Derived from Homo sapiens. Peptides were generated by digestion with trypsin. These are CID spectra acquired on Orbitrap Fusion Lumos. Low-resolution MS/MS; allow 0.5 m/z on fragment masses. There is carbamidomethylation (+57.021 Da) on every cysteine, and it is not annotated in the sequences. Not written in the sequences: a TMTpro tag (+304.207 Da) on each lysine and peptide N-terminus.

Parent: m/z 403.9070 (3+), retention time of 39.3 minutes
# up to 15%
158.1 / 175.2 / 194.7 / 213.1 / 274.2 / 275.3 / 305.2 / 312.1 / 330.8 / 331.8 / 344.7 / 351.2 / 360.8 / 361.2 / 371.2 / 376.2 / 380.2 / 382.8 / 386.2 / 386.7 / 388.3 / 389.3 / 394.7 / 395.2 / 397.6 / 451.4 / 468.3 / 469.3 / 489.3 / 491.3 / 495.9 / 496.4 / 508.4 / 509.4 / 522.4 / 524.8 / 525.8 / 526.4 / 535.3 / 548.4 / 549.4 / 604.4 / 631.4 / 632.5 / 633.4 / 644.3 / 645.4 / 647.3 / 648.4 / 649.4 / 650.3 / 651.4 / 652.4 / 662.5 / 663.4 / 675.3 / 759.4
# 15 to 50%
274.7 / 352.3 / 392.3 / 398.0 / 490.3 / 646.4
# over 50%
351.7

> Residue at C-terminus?
Lysine, symbol K.

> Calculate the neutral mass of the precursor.
A neutral mass of 1208.699 Da follows from (m/z − 1.00728) × 3.

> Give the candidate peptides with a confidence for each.
- ADGGGPK (confidence 95%)

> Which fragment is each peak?
precursor-H2O^3+ 398.0
y2^2+ or b3^2+ 274.7
y4^2+ or b5^2+ 331.8
y2 or b3 548.4
y1 451.4
b1 376.2
b6 759.4

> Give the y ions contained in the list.
y1.